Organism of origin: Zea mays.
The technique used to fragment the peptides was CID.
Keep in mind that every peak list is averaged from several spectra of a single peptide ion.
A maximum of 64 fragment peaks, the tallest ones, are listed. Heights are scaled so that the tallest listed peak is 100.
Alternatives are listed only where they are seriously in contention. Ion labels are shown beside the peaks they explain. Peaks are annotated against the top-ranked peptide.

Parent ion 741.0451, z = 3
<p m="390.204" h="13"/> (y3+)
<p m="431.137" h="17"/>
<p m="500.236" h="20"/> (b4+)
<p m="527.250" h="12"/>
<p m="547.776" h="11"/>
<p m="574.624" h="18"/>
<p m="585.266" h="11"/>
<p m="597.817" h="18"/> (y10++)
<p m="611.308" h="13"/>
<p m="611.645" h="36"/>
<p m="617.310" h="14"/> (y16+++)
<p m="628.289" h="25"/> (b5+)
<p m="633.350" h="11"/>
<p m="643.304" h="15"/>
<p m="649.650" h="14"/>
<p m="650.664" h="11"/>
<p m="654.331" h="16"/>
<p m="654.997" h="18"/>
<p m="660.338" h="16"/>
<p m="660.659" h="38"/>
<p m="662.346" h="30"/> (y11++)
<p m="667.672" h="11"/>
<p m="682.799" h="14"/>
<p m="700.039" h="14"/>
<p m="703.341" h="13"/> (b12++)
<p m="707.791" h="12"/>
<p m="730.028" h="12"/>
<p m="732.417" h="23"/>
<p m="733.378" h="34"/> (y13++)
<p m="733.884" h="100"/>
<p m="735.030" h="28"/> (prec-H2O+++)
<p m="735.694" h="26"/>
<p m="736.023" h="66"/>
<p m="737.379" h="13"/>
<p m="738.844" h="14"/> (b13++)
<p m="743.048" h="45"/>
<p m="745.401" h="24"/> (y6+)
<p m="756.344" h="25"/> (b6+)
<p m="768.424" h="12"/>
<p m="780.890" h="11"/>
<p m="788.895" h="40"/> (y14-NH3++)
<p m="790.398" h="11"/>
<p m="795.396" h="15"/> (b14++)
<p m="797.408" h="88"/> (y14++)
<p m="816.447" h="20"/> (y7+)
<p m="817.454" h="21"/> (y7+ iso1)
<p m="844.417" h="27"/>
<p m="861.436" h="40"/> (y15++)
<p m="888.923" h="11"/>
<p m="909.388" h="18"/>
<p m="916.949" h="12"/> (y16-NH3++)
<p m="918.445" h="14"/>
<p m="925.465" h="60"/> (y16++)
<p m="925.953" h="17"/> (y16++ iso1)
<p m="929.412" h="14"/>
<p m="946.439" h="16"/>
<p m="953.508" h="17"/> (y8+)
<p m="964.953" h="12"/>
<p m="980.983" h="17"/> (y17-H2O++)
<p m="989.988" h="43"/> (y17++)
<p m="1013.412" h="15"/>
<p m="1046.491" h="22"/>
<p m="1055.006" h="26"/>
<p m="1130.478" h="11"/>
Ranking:
#1 LEEQQQAAELQHAIELQSR	99%
PTMs: none
Order not shown by the fragments: L1-E2, L10-Q11, E15-L16, Q17-R19